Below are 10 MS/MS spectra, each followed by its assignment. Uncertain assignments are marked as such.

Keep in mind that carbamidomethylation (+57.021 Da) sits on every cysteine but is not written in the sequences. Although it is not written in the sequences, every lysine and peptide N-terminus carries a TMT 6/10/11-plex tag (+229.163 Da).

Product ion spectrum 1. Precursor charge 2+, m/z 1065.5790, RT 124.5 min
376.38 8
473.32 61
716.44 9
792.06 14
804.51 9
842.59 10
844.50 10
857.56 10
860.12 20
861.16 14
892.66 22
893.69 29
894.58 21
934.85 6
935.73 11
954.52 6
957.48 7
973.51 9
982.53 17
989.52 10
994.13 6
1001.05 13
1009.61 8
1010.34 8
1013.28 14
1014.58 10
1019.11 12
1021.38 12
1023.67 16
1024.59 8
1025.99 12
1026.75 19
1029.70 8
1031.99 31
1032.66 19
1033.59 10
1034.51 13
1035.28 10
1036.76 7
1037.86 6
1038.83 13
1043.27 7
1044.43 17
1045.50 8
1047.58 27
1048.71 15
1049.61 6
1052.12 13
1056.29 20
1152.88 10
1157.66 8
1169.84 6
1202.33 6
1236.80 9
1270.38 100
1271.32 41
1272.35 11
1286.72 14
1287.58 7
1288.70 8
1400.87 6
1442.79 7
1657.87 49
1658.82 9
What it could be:
  LLEQEALMEQQDPK (99%)
Marked peaks: 376.38 is y1, 473.32 is y2, 716.44 is y4, 842.59 is b5, 844.50 is y5, 973.51 is y6, 1009.61 is b7-NH3, 1026.75 is b7, 1157.66 is b8, 1286.72 is b9, 1287.58 is b9 M+1, 1288.70 is y9, 1400.87 is y10-NH3, 1657.87 is b12, 1658.82 is b12 M+1

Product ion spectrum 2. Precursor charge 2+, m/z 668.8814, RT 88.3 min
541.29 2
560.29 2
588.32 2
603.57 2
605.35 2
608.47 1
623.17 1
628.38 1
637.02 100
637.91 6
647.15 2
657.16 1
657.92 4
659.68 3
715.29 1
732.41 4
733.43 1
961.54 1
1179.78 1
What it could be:
  M[Oxidation]IDELNK (75%)
  M[Oxidation]VEEVQK (15%)
The fragments do not clearly separate these candidates.
Marked peaks (best match): 605.35 is b3, 732.41 is y4, 733.43 is y4 M+1, 961.54 is b6

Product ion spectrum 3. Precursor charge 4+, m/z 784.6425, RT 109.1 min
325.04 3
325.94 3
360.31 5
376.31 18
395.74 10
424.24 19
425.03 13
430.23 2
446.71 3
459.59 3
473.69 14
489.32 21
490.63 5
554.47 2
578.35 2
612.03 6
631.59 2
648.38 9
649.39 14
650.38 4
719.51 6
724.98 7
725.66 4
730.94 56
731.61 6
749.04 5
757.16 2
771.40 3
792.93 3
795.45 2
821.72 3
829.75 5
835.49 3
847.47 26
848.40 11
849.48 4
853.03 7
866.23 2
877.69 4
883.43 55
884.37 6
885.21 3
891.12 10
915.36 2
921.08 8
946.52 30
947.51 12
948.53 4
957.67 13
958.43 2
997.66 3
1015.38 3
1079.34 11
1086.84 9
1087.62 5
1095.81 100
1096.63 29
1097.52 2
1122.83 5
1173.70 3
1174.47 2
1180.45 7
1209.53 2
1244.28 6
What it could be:
  SIM[Oxidation]AAAGVPVVEGYHGEDQSDQCLK (99%)
Marked peaks: 376.31 is y1, 395.74 is b6^2, 424.24 is b7^2, 430.23 is b2, 446.71 is y5^2, 473.69 is b8^2, 489.32 is y2, 648.38 is b4, 649.39 is y3, 650.38 is y3 M+1, 719.51 is b5, 730.94 is y17^3, 847.47 is b7, 848.40 is b7 M+1, 883.43 is y13^2, 946.52 is b8, 947.51 is b8 M+1, 957.67 is b17^2, 997.66 is y15^2, 1079.34 is b19^2, 1095.81 is y17^2, 1173.70 is y19^2, 1244.28 is b22^2

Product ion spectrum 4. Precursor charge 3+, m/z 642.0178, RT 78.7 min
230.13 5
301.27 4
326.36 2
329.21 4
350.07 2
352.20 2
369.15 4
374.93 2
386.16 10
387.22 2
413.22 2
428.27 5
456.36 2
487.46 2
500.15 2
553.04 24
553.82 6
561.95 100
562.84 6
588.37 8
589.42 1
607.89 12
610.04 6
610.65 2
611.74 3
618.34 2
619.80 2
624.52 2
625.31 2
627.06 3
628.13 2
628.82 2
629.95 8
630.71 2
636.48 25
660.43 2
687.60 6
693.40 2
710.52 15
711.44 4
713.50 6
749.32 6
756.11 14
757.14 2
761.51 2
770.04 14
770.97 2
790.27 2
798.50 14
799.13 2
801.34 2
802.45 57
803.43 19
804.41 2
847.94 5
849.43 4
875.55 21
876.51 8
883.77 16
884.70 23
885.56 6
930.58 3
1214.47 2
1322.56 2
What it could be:
  VVCVDQQRPNIPNR (99%)
Marked peaks: 301.27 is a1, 329.21 is b1, 369.15 is y3-NH3, 386.16 is y3, 387.22 is y3 M+1, 428.27 is b2, 561.95 is y9^2, 588.37 is b3, 589.42 is b3 M+1, 607.89 is b8^2, 636.48 is prec-H2O^3, 687.60 is b4, 710.52 is y6, 711.44 is y6 M+1, 713.50 is b10^2, 770.04 is b11^2, 798.50 is y13^2, 802.45 is b5, 803.43 is b5 M+1, 875.55 is b13^2, 930.58 is b6

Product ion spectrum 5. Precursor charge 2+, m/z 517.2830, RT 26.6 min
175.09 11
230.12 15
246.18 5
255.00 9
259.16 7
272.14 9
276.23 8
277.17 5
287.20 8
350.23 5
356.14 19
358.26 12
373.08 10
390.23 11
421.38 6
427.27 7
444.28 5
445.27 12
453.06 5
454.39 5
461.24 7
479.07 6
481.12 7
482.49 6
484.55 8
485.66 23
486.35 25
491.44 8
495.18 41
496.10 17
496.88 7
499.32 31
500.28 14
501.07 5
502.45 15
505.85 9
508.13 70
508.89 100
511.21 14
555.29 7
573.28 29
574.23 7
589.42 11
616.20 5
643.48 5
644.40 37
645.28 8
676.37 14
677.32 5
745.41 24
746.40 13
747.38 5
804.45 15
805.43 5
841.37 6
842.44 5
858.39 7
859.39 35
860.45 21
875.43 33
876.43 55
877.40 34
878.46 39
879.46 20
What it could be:
  GASQATNR (99%)
Marked peaks: 175.09 is y1, 259.16 is a1, 272.14 is y2-NH3, 287.20 is b1, 358.26 is b2, 390.23 is y3, 427.27 is b3-H2O, 444.28 is y4-NH3, 445.27 is b3, 461.24 is y4, 508.13 is prec-H2O^2, 555.29 is b4-H2O, 573.28 is b4, 574.23 is b4 M+1, 589.42 is y5, 644.40 is b5, 645.28 is b5 M+1, 676.37 is y6, 677.32 is y6 M+1, 745.41 is b6, 746.40 is b6 M+1, 841.37 is b7-H2O, 859.39 is b7, 860.45 is b7 M+1

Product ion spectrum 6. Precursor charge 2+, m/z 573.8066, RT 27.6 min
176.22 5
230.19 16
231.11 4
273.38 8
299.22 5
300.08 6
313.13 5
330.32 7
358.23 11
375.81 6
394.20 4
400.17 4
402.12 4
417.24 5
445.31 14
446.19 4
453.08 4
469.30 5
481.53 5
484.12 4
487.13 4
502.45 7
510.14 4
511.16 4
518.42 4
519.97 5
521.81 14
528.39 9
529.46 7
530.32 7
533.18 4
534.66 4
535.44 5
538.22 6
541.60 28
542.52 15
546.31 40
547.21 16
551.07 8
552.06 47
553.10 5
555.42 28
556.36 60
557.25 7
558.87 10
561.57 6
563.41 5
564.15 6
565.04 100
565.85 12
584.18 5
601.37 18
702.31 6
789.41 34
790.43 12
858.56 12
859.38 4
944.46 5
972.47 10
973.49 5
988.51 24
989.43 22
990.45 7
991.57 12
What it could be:
  QSTPSQNR (99%)
Marked peaks: 330.32 is a1, 358.23 is b1, 400.17 is y3-NH3, 445.31 is b2, 446.19 is b2 M+1, 518.42 is a3, 528.39 is b3-H2O, 546.31 is b3, 547.21 is b3 M+1, 565.04 is prec-H2O^2, 601.37 is y5, 702.31 is y6, 789.41 is y7, 790.43 is y7 M+1, 858.56 is b6, 859.38 is b6 M+1, 972.47 is b7, 973.49 is b7 M+1

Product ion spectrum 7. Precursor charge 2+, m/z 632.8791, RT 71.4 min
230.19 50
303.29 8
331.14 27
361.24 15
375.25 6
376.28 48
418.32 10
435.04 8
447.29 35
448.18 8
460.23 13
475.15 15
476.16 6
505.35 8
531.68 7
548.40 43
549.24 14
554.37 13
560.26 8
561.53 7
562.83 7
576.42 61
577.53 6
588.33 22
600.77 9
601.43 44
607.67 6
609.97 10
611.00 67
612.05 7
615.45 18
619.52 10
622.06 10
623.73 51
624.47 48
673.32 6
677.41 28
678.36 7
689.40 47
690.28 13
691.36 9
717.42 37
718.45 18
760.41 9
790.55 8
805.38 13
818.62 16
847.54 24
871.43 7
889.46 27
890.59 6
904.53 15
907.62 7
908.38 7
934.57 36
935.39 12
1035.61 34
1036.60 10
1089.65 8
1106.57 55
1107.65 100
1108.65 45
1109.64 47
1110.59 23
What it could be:
  TSGLETAK (99%)
Marked peaks: 303.29 is a1, 331.14 is b1, 376.28 is y1, 418.32 is b2, 447.29 is y2 or a3, 475.15 is b3, 476.16 is b3 M+1, 548.40 is y3, 549.24 is y3 M+1, 588.33 is b4, 623.73 is prec-H2O^2, 677.41 is y4, 678.36 is y4 M+1, 717.42 is b5, 718.45 is b5 M+1, 847.54 is y6, 871.43 is b7-H2O, 889.46 is b7, 890.59 is b7 M+1, 934.57 is y7, 935.39 is y7 M+1

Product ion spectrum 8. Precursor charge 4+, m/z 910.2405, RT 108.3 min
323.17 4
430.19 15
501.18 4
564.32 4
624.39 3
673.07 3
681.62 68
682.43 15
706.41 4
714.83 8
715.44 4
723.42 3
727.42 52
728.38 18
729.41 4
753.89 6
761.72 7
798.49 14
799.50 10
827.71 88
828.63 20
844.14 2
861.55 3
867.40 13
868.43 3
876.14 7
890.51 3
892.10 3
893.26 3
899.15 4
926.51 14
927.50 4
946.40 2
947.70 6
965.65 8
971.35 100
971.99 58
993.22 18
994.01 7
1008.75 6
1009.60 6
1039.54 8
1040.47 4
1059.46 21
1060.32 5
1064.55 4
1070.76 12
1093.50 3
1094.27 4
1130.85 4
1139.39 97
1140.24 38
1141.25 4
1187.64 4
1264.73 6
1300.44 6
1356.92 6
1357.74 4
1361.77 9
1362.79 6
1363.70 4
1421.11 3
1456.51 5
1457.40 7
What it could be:
  VGSEKPGTTLPQPPPATCPPGALQAPEAPASR (90%)
Marked peaks: 430.19 is y4, 501.18 is y5, 681.62 is y14^2, 727.42 is y7, 728.38 is y7 M+1, 798.49 is y8, 827.71 is b12^2, 876.14 is b13^2, 926.51 is y9, 927.50 is y9 M+1, 993.22 is y20^2, 1008.75 is b16^2, 1039.54 is y10, 1040.47 is y10 M+1, 1059.46 is b17^2, 1139.39 is b18^2, 1187.64 is b19^2, 1300.44 is b22^2, 1356.92 is b23^2, 1361.77 is y14, 1362.79 is y14 M+1, 1456.51 is b25^2

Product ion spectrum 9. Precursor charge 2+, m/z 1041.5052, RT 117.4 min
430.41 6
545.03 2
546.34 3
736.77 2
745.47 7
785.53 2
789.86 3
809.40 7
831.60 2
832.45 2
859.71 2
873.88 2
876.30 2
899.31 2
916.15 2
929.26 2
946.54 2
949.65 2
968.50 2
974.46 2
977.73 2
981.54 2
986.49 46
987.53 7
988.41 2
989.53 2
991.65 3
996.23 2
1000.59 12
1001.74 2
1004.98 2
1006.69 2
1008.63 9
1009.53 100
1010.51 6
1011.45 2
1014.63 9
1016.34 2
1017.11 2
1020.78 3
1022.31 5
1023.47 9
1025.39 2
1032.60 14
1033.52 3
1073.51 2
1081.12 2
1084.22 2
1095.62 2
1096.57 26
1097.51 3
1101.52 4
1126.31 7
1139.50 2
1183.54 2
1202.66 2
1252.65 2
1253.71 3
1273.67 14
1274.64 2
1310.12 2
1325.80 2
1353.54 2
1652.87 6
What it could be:
  FGM[Oxidation]LDATDGPGTEDAALR (90%)
Marked peaks: 430.41 is y4, 809.40 is b5, 986.49 is y10, 987.53 is y10 M+1, 1032.60 is prec-H2O^2, 1096.57 is b8, 1097.51 is b8 M+1, 1101.52 is y11, 1273.67 is y13, 1274.64 is y13 M+1, 1652.87 is b14

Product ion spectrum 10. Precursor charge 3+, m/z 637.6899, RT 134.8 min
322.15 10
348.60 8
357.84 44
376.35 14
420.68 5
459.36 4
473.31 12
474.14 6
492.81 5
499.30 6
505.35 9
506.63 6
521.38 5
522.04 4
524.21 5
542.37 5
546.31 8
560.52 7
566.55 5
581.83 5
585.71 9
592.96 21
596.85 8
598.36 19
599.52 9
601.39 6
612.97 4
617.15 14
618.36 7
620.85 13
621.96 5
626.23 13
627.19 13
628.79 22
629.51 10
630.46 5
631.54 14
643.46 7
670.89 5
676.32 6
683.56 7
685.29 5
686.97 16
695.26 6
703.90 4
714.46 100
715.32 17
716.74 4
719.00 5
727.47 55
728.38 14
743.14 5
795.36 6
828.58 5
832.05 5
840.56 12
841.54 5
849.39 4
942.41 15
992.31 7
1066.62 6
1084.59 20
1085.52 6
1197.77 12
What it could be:
  GVLVEIEDLPASHFR (99%)
Marked peaks: 322.15 is y2, 357.84 is y6^2 or y9^3, 459.36 is y3, 499.30 is b3, 546.31 is y4, 592.96 is y10^2, 598.36 is b4, 683.56 is b11^2, 714.46 is y6, 715.32 is y6 M+1, 727.47 is b5, 728.38 is b5 M+1, 795.36 is b13^2, 840.56 is b6, 841.54 is b6 M+1, 942.41 is y8, 1066.62 is b8-H2O, 1084.59 is b8, 1085.52 is b8 M+1, 1197.77 is b9

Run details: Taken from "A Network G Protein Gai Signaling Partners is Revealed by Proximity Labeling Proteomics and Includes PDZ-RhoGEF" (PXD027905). Source species: Homo sapiens. The enzyme used for digestion was trypsin. The mass spectrometer used was Orbitrap Fusion, with CID as the fragmentation method. Fragments were measured at unit resolution, so match them within 0.5 m/z.